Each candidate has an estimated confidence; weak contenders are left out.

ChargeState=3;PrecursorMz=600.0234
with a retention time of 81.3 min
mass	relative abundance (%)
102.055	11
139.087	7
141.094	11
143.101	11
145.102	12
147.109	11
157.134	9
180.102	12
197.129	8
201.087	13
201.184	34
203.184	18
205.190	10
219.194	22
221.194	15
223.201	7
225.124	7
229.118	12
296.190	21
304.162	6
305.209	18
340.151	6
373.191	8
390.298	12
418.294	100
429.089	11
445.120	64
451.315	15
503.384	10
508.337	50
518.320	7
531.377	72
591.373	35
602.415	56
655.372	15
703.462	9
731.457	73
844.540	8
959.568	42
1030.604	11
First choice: [iTRAQ8plex]-LLAELDAIM[Oxidation]GK[iTRAQ8plex]
Confidence in the match: 99%
Mods: an iTRAQ 8-plex tag on the N-terminus, oxidation on M9 and an iTRAQ 8-plex tag on K11
Chemical formula: C66[13C]14H140N18[15N]2O23S
Calculated monoisotopic mass: 1797.0531 Da
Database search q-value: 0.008
Source protein: MORC family CW-type zinc finger 3 (Morc3, A0A096MIX0)
Fragment ions: y1 at 451.315; y2 at 508.337; y3 at 655.372; b1 at 418.294; b2 at 531.377; b3 at 602.415; b4 at 731.457; b5 at 844.540; b6 at 959.568; b7 at 1030.604; y3-CH4SO at 591.373; a1 at 390.298; a2 at 503.384; a4 at 703.462; int. AE at 201.087; int. LD at 229.118; imm. E at 102.055; whole tag at 305.209

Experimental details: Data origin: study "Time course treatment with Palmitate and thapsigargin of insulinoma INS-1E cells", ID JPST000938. Organism of origin: Rattus rattus. Experimental condition: material: INS-1E insulinoma cells; strain: INS-1E. Enzyme: trypsin. Instrument and fragmentation method: LTQ Orbitrap Velos, HCD.